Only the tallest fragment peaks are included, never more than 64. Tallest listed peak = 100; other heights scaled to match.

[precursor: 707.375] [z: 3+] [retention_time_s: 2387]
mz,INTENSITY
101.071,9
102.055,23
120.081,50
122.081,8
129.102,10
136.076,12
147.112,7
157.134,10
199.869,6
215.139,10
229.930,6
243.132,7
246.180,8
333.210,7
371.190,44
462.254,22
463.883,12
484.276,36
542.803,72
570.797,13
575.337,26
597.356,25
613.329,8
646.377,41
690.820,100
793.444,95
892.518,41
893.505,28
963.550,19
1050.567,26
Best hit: LEQIIGSEEASAVFALESVK 0.99
Theoretical neutral mass: 2119.1049 Da
Matched intensity: 65%
Bonds covered: 14 of 19
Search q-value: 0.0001
Protein: Protease, insulinase family/protease, insulinase family (VC_0554, Q9KUG7)
Location: 391-410
Neutral mass: 2119.103 Da
Order not shown by the fragments: L1-E2, G6-A10
Fragment assignments: y1 (147.11), y2 (246.18), y3 (333.21), y4 (462.25), y5 (575.34), y6 (646.38), y7 (793.44), y8 (892.52), y9 (963.55), y10 (1050.57), b2 (243.13), b3 (371.19), b4 (484.28), b5 (597.36), y1-H2O (129.10), a2 (215.14), Imm-Q (101.07), Imm-E (102.06), Imm-F (120.08)

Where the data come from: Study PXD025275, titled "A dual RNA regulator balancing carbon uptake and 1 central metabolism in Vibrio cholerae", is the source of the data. Species sampled: Vibrio cholerae O1 biovar El Tor str. N16961. Sample conditions: material: cell lysate immunoprecipitate; genotype: wild type with empty vector control; treatment: anti-FLAG pull-down; medium: LB; time: mid-log phase. Proteins were subjected to digestion with trypsin. Measured on Q Exactive Plus (HCD).